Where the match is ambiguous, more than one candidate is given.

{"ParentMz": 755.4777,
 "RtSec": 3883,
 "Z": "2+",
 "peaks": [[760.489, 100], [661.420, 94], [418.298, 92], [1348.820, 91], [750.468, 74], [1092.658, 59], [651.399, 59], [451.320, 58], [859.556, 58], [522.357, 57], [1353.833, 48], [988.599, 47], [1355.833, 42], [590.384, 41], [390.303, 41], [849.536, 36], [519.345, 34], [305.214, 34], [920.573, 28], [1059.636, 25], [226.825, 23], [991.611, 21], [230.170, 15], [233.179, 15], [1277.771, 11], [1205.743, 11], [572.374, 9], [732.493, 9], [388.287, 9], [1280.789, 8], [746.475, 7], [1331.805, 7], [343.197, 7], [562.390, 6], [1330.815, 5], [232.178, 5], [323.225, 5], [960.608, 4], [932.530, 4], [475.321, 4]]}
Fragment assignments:
- b5, 760.489
- b4, 661.420
- b1, 418.298
- y4, 750.468
- y8, 1092.658
- y3, 651.399
- y1, 451.320
- b6, 859.556
- y2, 522.357
- b7, 988.599
- b3, 590.384
- a1, 390.303
- y5, 849.536
- b2, 519.345
- intact tag, 305.214
- y6, 920.573
- b8, 1059.636
- y7, 991.611
- b3-H2O, 572.374
- a5, 732.493
- p-H2O^2+, 746.475
- int. TAAV, 343.197
- a3, 562.390
- a7, 960.608
Top hit: (+304.21)-ITAAVVEAK(+304.21) [very high]
Modified residues: a TMTpro tag on the N-terminus and a TMTpro tag on K9; Elemental formula: C56[13C]14H122N12[15N]4O19; Precursor error: -1.0 ppm; Explained intensity: 77%; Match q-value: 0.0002; Protein: YicC family protein (Bd1567, Q6MMQ8); Taxon: Bdellovibrio bacteriovorus; Precursor neutral mass: 1508.941 Da

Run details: Sample species: Bdellovibrio bacteriovorus HD100. The sample: strain: HD100 and K-12 MG1655; material: cell pellet; genotype: wild type; medium: Ca/HEPES buffer. The proteins were cleaved with trypsin. Run on Orbitrap Fusion Lumos.